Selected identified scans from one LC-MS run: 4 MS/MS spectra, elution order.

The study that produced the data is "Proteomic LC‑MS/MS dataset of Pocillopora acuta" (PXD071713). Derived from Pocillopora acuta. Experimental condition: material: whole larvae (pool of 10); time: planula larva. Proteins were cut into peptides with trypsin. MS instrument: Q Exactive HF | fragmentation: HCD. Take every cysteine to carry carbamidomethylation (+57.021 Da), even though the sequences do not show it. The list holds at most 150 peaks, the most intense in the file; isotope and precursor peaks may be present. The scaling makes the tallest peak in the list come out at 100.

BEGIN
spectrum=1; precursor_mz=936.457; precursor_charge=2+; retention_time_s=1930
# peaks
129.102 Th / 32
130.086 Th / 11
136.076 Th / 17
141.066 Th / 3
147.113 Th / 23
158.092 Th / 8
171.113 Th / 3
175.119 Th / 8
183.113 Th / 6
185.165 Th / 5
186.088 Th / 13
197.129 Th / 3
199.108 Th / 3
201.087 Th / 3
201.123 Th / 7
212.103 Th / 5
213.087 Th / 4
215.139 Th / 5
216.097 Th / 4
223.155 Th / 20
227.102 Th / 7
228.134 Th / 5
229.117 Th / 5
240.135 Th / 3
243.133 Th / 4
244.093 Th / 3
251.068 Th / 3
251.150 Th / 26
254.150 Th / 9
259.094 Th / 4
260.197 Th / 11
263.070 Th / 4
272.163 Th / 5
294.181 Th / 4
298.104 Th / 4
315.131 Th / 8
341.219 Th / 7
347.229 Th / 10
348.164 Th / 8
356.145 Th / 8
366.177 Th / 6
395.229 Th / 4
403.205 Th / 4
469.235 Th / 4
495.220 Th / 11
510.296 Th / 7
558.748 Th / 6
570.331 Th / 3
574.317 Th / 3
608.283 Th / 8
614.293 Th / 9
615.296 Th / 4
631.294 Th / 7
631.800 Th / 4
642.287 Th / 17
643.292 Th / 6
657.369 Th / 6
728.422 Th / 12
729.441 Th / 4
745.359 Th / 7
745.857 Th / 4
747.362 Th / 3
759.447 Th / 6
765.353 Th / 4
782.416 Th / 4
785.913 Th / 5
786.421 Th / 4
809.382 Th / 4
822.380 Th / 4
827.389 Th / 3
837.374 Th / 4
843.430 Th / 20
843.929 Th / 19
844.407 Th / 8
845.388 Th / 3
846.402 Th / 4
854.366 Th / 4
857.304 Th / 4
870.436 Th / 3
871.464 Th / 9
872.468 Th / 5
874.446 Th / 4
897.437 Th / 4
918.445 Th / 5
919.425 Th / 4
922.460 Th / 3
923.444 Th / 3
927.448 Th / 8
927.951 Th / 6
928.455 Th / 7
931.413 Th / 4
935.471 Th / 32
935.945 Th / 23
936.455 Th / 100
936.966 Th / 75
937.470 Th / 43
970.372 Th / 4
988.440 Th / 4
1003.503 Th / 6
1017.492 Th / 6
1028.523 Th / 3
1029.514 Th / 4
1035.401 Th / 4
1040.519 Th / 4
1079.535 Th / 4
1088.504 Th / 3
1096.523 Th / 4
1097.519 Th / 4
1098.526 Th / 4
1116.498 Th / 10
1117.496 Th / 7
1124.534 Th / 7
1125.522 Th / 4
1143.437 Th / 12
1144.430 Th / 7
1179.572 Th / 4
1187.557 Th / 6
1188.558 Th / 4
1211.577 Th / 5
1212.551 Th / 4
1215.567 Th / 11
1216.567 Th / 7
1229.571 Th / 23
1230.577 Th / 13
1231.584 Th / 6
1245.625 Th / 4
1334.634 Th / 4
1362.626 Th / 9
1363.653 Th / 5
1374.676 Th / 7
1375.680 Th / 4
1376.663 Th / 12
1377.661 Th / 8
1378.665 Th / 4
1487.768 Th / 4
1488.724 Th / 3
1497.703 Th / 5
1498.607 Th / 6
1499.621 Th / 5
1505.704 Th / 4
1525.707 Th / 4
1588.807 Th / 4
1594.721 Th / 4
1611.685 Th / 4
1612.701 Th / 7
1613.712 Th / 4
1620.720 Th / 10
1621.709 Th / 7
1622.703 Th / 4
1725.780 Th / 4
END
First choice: ADDRDTGLSGQVFYSLK
Match confidence: 0.99
Theoretical neutral mass: 1870.9061 Da
Order not fixed by the main ion series: A1-D2, R4-S9
Ions assigned: 936.455 is prec 2+, 129.102 is y1-H2O, 147.113 is y1, 843.430 is y15 2+, 843.929 is y15 2+ M+1, 136.076 is imm Y, 1215.567 is b12, 260.197 is y2, 130.086 is y1-NH3, 347.229 is y3, 1116.498 is b11, 254.150 is internal TGL-H2O, 1362.626 is b13, 608.283 is b12 2+, 927.448 is prec-H2O 2+, 510.296 is y4, 1612.701 is b15, 1117.496 is b11 M+1, 1216.567 is b12 M+1, 928.455 is prec-H2O 2+ M+2, 558.748 is b11 2+, 657.369 is y5, 927.951 is prec-H2O 2+ M+1, 1187.557 is a12, 272.163 is internal TGL, 785.913 is y14 2+, 1497.703 is a14, 1613.712 is b15 M+1, 1525.707 is b14, 1334.634 is a13, 988.440 is b10, 1725.780 is b16, 1594.721 is b15-H2O, 931.413 is b9, 786.421 is y14 2+ M+1, 1188.558 is a12 M+1, 1088.504 is a11
Probably mixed in: NAEADLDSM(+15.99)QETIEELEDGKADLQK (3+, m/z 936.76): 186.088 is b2, 315.131 is b3, 574.317 is y5, 1003.503 is y9, 1245.625 is y11, 1374.676 is y12, 1487.768 is y13, 1588.807 is y14

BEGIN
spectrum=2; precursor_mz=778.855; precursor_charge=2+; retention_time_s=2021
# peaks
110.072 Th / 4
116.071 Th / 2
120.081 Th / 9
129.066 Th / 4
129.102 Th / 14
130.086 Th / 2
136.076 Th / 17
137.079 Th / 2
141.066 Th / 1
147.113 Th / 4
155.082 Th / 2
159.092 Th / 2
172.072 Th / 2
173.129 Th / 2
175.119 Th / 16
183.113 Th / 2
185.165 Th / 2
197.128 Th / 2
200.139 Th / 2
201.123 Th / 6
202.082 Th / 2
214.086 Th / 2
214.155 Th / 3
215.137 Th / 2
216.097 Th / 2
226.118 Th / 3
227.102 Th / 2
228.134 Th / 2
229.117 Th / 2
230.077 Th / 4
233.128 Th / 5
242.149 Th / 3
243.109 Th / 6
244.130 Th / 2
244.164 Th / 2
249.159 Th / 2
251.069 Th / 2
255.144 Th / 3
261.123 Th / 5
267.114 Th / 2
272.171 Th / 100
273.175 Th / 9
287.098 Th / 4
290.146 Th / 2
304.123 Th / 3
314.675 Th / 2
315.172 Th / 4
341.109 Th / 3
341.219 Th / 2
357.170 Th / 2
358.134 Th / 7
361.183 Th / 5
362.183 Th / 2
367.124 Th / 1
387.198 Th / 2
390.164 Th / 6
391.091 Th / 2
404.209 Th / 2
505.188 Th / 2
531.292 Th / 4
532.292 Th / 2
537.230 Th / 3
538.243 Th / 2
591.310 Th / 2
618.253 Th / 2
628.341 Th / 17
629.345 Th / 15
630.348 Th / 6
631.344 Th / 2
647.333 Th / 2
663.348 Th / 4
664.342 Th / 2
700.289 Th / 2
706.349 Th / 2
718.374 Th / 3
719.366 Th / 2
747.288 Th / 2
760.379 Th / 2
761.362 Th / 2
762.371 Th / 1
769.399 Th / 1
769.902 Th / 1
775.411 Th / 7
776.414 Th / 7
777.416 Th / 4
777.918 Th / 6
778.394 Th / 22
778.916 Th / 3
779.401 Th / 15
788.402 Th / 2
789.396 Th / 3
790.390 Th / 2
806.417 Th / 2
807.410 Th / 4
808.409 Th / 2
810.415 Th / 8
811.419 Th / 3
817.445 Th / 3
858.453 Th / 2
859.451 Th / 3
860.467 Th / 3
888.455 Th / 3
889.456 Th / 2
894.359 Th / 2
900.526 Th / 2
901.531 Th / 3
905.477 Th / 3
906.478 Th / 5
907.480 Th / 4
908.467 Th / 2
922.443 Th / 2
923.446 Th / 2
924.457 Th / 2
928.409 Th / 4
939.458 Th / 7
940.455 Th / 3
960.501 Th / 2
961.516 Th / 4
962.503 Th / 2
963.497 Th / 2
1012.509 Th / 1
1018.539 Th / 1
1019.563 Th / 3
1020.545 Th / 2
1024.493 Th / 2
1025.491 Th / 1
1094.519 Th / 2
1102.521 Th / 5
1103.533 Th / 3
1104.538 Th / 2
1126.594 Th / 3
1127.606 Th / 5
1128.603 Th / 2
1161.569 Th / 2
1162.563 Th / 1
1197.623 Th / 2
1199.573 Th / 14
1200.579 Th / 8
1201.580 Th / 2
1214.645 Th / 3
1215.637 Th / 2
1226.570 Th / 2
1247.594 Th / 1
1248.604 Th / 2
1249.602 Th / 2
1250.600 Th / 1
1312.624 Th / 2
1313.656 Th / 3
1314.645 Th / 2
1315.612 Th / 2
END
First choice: AGNDPYEFYIDPR
Match confidence: 0.99
Theoretical neutral mass: 1555.6943 Da
Order not fixed by the main ion series: A1-G2, Y9-I10
Ions assigned: 272.171 is y2, 136.076 is imm Y, 175.119 is y1, 1199.573 is y9, 120.081 is imm F, 273.175 is y2 M+1, 1200.579 is y9 M+1, 810.415 is y6, 358.134 is b4, 939.458 is y7, 243.109 is b3, 390.164 is internal PYE, 201.123 is internal ID-CO, 233.128 is internal PY-CO, 1102.521 is y8, 261.123 is internal PY, 663.348 is y5, 230.077 is internal ND, 287.098 is internal GND, 129.066 is b2, 940.455 is y7 M+1, 537.230 is internal PYEF, 341.109 is b4-NH3, 811.419 is y6 M+1, 255.144 is y2-NH3, 1103.533 is y8 M+1, 747.288 is b7, 894.359 is b8, 229.117 is internal ID, 137.079 is imm Y M+1, 1201.580 is y9 M+2, 387.198 is y3, 1104.538 is y8 M+2, 202.082 is internal ND-CO, 618.253 is b6, 172.072 is internal GN

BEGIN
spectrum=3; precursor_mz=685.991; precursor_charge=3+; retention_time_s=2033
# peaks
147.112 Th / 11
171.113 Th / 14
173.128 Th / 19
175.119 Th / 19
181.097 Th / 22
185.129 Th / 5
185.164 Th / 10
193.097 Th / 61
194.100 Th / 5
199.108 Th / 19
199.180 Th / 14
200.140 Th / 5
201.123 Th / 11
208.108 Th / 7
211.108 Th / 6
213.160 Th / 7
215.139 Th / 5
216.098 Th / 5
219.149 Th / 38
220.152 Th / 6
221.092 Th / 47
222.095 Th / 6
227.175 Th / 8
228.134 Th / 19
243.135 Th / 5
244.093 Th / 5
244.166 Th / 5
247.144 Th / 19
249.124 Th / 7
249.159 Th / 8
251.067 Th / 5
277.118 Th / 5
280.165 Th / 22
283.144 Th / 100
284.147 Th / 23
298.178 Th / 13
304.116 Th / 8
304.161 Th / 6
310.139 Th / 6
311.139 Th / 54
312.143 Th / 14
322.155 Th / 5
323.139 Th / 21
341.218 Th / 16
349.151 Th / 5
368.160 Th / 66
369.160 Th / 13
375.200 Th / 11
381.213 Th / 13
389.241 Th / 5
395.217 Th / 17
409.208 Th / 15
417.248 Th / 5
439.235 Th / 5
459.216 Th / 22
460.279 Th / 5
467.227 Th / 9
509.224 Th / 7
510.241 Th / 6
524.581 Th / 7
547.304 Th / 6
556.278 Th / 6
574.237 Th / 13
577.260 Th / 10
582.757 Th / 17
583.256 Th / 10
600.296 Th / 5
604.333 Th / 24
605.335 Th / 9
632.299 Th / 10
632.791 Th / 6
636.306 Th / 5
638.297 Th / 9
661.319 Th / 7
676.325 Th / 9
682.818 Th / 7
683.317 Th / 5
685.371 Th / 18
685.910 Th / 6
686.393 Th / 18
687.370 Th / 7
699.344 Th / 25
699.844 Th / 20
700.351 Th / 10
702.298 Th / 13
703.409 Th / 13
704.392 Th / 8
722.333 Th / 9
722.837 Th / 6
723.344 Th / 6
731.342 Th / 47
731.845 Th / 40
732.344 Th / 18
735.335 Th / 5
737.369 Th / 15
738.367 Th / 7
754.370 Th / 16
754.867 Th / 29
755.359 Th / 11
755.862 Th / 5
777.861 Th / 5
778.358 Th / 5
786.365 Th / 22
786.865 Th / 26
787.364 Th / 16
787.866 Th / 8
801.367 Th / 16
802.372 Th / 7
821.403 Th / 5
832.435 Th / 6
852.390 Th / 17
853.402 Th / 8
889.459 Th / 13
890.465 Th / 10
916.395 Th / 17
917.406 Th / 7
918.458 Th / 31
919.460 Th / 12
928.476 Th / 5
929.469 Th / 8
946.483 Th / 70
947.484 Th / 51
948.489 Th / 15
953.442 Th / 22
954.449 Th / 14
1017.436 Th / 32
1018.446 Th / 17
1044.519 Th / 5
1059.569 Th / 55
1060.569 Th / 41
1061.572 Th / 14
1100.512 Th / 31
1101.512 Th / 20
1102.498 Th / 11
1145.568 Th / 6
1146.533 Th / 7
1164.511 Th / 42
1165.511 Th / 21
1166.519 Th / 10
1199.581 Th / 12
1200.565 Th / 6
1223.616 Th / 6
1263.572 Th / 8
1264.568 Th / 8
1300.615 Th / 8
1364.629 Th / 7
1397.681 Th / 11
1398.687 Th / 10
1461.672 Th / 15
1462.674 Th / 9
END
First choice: GYFVQPTVFTDVQDHM(+15.99)R
Match confidence: 0.99
Theoretical neutral mass: 2054.9520 Da
Order not fixed by the main ion series: G1-Y2
Ions assigned: 368.160 is b3, 193.097 is a2, 731.342 is y12 2+, 221.092 is b2, 1164.511 is y9, 731.845 is y12 2+ M+1, 1017.436 is y8, 1100.512 is y9-CH4SO, 786.865 is y13-NH3 2+, 699.344 is y12-CH4SO 2+, 786.365 is y13-H2O 2+, 459.216 is y3, 953.442 is y8-CH4SO, 280.165 is internal PTV-H2O, 1165.511 is y9 M+1, 699.844 is y12-CH4SO 2+ M+1, 1101.512 is y9-CH4SO M+1, 175.119 is y1, 732.344 is y12 2+ M+2, 582.757 is y9 2+, 1018.446 is y8 M+1, 916.395 is y7, 852.390 is y7-CH4SO, 395.217 is y3-CH4SO, 801.367 is y6, 787.364 is y13-NH3 2+ M+1, 737.369 is y6-CH4SO, 1461.672 is y12, 954.449 is y8-CH4SO M+1, 298.178 is internal PTV, 369.160 is b3 M+1, 574.237 is y4, 702.298 is y5, 1199.581 is y10-CH4SO, 1397.681 is y12-CH4SO, 375.200 is internal FVQ, 1398.687 is y12-CH4SO M+1, 1166.519 is y9 M+2, 700.351 is y12-CH4SO 2+ M+2, 583.256 is y9 2+ M+1, 632.299 is y10 2+, 722.333 is y12-H2O 2+, 1462.674 is y12 M+1, 638.297 is y5-CH4SO, 467.227 is b4, 787.866 is y13-NH3 2+ M+2, 1263.572 is y10, 1264.568 is y10 M+1, 802.372 is y6 M+1, 509.224 is y8 2+, 661.319 is internal PTVFTD, 738.367 is y6-CH4SO M+1, 682.818 is y11 2+, 1364.629 is y11, 917.406 is y7 M+1, 222.095 is b2 M+1, 722.837 is y12-H2O 2+ M+1, 723.344 is y12-H2O 2+ M+2, 510.241 is y4-CH4SO, 439.235 is a4, 683.317 is y11 2+ M+1, 194.100 is a2 M+1, 322.155 is y2, 600.296 is y10-CH4SO 2+

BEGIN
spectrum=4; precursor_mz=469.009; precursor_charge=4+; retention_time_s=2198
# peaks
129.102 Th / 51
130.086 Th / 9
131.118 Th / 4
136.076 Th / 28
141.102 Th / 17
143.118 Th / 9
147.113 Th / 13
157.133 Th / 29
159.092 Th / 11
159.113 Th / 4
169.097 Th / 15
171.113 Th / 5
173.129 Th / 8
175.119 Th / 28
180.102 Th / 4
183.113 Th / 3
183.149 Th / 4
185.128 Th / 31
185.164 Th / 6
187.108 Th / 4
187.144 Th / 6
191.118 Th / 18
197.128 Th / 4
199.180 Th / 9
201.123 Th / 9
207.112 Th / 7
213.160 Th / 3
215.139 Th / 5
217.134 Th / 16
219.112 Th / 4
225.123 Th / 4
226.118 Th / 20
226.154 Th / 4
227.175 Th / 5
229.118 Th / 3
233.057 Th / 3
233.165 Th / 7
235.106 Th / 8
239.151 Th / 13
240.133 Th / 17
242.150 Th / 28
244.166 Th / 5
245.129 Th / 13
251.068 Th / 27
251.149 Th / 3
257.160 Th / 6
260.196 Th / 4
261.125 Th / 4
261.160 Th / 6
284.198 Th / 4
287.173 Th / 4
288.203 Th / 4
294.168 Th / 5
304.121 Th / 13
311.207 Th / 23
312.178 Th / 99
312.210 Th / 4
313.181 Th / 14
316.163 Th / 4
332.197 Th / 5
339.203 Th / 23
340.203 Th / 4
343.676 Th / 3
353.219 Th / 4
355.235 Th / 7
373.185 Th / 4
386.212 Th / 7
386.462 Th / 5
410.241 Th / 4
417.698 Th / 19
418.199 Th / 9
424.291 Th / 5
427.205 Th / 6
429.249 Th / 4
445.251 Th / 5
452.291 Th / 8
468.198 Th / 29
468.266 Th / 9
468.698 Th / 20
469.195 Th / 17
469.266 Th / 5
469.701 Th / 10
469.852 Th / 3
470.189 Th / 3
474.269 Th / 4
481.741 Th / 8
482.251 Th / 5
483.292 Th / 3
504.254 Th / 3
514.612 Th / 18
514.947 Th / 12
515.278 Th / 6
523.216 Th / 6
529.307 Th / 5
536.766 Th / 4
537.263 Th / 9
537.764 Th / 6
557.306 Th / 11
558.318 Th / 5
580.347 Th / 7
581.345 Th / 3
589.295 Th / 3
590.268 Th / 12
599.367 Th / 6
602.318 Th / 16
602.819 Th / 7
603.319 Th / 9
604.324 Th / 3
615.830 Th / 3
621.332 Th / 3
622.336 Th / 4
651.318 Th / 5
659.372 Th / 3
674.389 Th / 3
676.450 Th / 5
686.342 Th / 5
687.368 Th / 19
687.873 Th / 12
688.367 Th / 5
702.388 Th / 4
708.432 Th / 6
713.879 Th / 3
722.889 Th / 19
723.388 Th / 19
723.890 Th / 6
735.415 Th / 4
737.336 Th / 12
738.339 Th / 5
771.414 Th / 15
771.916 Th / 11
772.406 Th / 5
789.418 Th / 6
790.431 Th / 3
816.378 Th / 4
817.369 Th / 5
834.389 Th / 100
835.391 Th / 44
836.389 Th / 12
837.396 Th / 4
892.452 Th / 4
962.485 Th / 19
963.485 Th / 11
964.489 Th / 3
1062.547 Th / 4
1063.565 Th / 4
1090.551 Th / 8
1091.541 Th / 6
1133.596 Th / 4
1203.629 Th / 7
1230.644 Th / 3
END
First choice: IAFPAGILQKPFYDHR
Match confidence: 0.99
Theoretical neutral mass: 1872.0046 Da
Order not fixed by the main ion series: I1-A2
Ions assigned: 834.389 is y6, 312.178 is y2, 835.391 is y6 M+1, 185.128 is b2, 157.133 is a2, 136.076 is imm Y, 242.150 is internal LQ, 175.119 is y1, 339.203 is internal PAGI, 226.118 is internal PAG, 962.485 is y7, 417.698 is y6 2+, 687.368 is y11 2+, 723.388 is y12 2+ M+1, 722.889 is y12 2+, 514.612 is y13 3+, 191.118 is internal AF-CO, 141.102 is internal PA-CO, 602.318 is y9 2+, 217.134 is internal FP-CO, 169.097 is internal PA, 771.414 is y13 2+, 313.181 is y2 M+1, 245.129 is internal FP, 514.947 is y13 3+ M+1, 590.268 is y4, 737.336 is y5, 836.389 is y6 M+2, 687.873 is y11 2+ M+1, 557.306 is b6, 963.485 is y7 M+1, 771.916 is y13 2+ M+1, 143.118 is internal GI-CO, 603.319 is y9 2+ M+2, 418.199 is y6 2+ M+1, 537.263 is y8-NH3 2+, 199.180 is internal IL-CO, 481.741 is y7 2+, 1090.551 is y8, 355.235 is internal ILQ, 1203.629 is y9, 602.819 is y9 2+ M+1, 386.212 is y13 4+, 580.347 is internal PAGILQ, 515.278 is y13 3+ M+2, 523.216 is internal PFYD, 723.890 is y12 2+ M+2, 537.764 is y8-NH3 2+ M+1, 427.205 is y3, 257.160 is internal QK, 227.175 is internal IL, 738.339 is y5 M+1, 332.197 is b3, 386.462 is y13 4+ M+1, 171.113 is internal GI, 817.369 is y6-NH3, 294.168 is y2-H2O, 536.766 is y8-H2O 2+, 219.112 is internal AF, 316.163 is internal AFP, 373.185 is internal FPAG, 816.378 is y6-H2O, 284.198 is internal GIL, 340.203 is internal PAGI M+1, 226.154 is internal KP, 429.249 is b4, 837.396 is y6 M+3, 964.489 is y7 M+2, 713.879 is y12-H2O 2+, 581.345 is internal PAGILQ M+1